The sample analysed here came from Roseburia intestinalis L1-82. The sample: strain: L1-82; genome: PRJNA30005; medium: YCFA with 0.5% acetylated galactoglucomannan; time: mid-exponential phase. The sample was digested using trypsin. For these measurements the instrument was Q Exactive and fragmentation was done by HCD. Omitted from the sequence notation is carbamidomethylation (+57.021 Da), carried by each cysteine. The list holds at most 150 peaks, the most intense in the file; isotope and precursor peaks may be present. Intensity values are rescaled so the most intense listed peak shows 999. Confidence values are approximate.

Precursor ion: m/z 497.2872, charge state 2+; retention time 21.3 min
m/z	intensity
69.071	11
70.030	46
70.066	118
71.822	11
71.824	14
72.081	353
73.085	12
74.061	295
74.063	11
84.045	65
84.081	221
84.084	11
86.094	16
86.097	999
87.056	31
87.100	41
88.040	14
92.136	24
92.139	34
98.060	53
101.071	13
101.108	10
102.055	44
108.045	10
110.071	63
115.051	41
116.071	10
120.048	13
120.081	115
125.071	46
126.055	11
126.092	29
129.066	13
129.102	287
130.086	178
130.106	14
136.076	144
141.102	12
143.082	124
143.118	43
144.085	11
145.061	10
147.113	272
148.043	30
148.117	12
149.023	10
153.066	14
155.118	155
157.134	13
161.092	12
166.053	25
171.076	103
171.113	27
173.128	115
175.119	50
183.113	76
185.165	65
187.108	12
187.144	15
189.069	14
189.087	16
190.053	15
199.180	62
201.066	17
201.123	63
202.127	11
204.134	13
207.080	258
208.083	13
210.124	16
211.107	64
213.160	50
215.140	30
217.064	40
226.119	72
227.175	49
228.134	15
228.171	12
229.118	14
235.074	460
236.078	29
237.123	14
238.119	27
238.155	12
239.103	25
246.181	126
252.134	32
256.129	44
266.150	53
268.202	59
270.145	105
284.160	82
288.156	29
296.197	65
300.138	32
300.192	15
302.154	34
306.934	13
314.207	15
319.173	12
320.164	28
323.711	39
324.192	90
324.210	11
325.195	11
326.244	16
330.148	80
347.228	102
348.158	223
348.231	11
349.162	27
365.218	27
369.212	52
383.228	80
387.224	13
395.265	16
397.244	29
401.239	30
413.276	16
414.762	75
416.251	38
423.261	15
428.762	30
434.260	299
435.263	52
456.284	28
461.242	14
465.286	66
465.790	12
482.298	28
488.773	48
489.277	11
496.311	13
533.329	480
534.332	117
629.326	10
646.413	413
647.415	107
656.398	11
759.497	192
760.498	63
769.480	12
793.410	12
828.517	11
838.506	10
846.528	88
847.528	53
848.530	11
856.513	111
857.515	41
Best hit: M[Oxidation]SLIVSTVK (0.99)
Modified residues: oxidation on M1
Elemental formula: C43H80N10O14S
Calculated mass: 992.5576 Da
Error: +2.2 ppm
What each peak is: 86.097 = imm L/I, 533.329 = y5, 235.074 = b2, 646.413 = y6, 72.081 = imm V, 434.260 = y4, 74.061 = imm T, 129.102 = y1-H2O, 147.113 = y1, 207.080 = a2, 348.158 = b3, 84.081 = imm K-NH3, 759.497 = y7, 130.086 = y1-NH3, 246.181 = y2, 534.332 = y5 isotope, 173.128 = SL-CO internal, 647.415 = y6 isotope, 270.145 = VST-H2O internal, 171.076 = b2-CH4SO, 347.228 = y3, 846.528 = y8, 284.160 = b3-CH4SO, 330.148 = b3-H2O, 183.113 = SL-H2O internal, 414.762 = y8-H2O++, 465.286 = parent-CH4SO++, 296.197 = SLI-H2O internal, 185.165 = IV-CO internal, 760.498 = y7 isotope, 201.123 = SL internal, 199.180 = LI-CO internal, 847.528 = y8 isotope, 435.263 = y4 isotope, 213.160 = IV internal, 227.175 = LI internal, 488.773 = parent-NH3++, 87.100 = imm L/I isotope, 217.064 = b2-H2O, 323.711 = y6++, 416.251 = y4-H2O, 401.239 = IVST internal, 397.244 = b4-CH4SO, 288.156 = VST internal, 236.078 = b2 isotope, 320.164 = a3, 349.162 = b3 isotope, 326.244 = LIV internal, 413.276 = SLIV internal, 189.087 = ST internal, 300.192 = IVS internal, 314.207 = SLI internal, 130.106 = y1-H2O isotope, 461.242 = b4, 120.048 = a1, 496.311 = b5-CH4SO, 208.083 = a2 isotope, 387.224 = VSTV internal, 161.092 = ST-CO internal, 228.171 = y2-H2O, 148.117 = y1 isotope, 187.108 = VS internal, 465.790 = parent-CH4SO++ isotope, 73.085 = imm V isotope, 348.231 = y3 isotope, 828.517 = y8-H2O, 489.277 = parent-NH3++ isotope, 324.210 = y6++ isotope, 202.127 = SL internal isotope, 848.530 = y8 2nd isotope, 101.108 = imm K, 629.326 = b6-H2O